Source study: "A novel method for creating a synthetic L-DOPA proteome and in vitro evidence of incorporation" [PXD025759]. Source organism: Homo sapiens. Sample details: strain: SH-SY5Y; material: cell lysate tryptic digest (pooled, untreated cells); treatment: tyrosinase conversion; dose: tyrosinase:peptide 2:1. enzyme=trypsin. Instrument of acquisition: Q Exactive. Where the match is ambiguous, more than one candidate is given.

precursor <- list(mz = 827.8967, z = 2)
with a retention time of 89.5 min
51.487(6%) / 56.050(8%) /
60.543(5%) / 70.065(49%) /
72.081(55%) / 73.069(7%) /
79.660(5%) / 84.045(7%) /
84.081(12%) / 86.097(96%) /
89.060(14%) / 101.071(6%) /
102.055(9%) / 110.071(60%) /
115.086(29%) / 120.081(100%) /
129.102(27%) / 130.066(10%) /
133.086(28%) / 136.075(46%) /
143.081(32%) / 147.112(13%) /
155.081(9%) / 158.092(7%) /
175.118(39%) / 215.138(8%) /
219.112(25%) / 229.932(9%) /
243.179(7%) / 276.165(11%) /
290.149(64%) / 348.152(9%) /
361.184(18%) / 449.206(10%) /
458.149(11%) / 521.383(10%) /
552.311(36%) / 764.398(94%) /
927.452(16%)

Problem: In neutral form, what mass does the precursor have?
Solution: 1653.779 Da. Working: subtract the proton mass 1.00728 from the m/z, then multiply by 2.

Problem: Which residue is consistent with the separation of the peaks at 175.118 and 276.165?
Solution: The gap equals 101.047 and corresponds to threonine (T), which has a residue mass of 101.048.

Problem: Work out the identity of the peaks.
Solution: 70.065 (imm P); 72.081 (imm V); 84.045 (imm E-H2O); 86.097 (imm L/I); 102.055 (imm E); 110.071 (imm H); 115.086 (a1+); 120.081 (imm F); 136.075 (imm Y); 143.081 (b1+); 158.092 (y1-NH3+); 175.118 (y1+); 219.112 (internal-FA); 276.165 (y2+); 290.149 (b2+); 348.152 (internal-FAE); 361.184 (b3+); 552.311 (y4+); 927.452 (y7+)

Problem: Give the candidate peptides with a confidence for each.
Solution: (carb)-VFAETHYPDIYTR
Est. probability: 90%

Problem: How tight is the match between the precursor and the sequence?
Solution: The computed m/z is 827.8966; the error is therefore +0.1 ppm.

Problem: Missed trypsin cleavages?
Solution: Zero missed sites.

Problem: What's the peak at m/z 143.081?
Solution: m/z 143.081 represents b1+, namely the first residue (V), charge 1+.